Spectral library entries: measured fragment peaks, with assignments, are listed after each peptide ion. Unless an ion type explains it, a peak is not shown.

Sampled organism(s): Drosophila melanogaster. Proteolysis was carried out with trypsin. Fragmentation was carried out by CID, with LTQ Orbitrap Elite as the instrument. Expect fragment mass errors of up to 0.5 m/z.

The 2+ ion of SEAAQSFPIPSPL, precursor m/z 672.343
229.3 : 270 [y2], 288.3 : 67 [b3], 413.4 : 472 [y4], 526.5 : 156 [y5], 556.4 : 107 [b6-18], 557.4 : 128 [b6-17], 574.4 : 342 [b6], 623.5 : 999 [y6], 703.5 : 120 [b7-18], 721.6 : 398 [b7]
770.6 : 633 [y7], 857.7 : 309 [y8], 913.7 : 436 [b9-18], 914.7 : 117 [b9-18+i], 931.7 : 730 [b9], 932.7 : 56 [b9+i], 985.8 : 92 [y9], 1097.7 : 292 [b11-18], 1115.9 : 227 [b11]
Confidence: 99%

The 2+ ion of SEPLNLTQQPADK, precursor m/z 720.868
430.4 : 125 [y4], 431.4 : 20 [y4+i], 524.4 : 37 [b5-17], 558.4 : 23 [y5], 604.2 : 90 [y11-18(2+)], 613.0 : 999 [y11(2+)], 654.5 : 16 [b6], 686.5 : 72 [y6], 687.5 : 19 [y6+i], 787.5 : 165 [y7]
788.6 : 45 [y7+i], 900.6 : 62 [y8], 901.6 : 25 [y8+i], 1011.7 : 37 [b9], 1014.6 : 98 [y9], 1015.7 : 30 [y9+i], 1224.8 : 26 [y11], 1225.8 : 11 [y11+i]
Confidence: 99%